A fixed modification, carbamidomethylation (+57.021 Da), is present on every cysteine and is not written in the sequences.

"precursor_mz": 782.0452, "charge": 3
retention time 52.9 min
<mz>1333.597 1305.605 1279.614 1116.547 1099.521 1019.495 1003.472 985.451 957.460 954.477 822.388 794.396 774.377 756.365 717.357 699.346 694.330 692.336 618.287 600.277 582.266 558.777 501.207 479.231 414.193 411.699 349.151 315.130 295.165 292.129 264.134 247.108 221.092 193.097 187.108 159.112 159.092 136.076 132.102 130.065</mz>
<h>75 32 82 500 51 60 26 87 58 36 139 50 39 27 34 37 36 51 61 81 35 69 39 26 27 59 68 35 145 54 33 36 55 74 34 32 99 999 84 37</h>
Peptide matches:
1. VSSGTWVGYQYPGYRGYQYL (0.90)
Modifications: none
Calculated monoisotopic mass: 2343.0960 Da
Precursor error: +7.6 ppm
Share of listed intensity explained: 76%
Cleavages seen: 9 of 19
Protein match: Beta-crystallin B1 (CRYBB1, P53674)
Protein's organism: Homo sapiens
Measured neutral mass: 2343.114 Da
Order not fixed by the main ion series: V1-S2, S3-W6, Y9-Q10, G13-Q18
Peaks accounted for: 132.102 = y1, 136.076 = immonium Y, 159.092 = immonium W, 159.112 = a2, 187.108 = b2, 193.097 = internal-GY-CO, 221.092 = internal-GY, 264.134 = internal-YQ-CO, 292.129 = internal-YQ, 295.165 = y2, 349.151 = internal-GYQ, 558.777 = y9++, 600.277 = b6-H2O, 618.287 = b6, 694.330 = internal-PGYRGY, 699.346 = b7-H2O, 717.357 = b7, 756.365 = b8-H2O, 774.377 = b8, 1019.495 = y8, 1099.521 = y9-NH3, 1116.547 = y9, 1279.614 = y10

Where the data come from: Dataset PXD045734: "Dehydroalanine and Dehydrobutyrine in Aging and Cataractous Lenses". The sample under study is from Homo sapiens. Conditions of this sample: material: lens fiber cells; extract: urea-insoluble fraction; lens region: outer nucleus. The proteins underwent trypsin digestion. The spectra come from Q Exactive, and fragmentation was by HCD.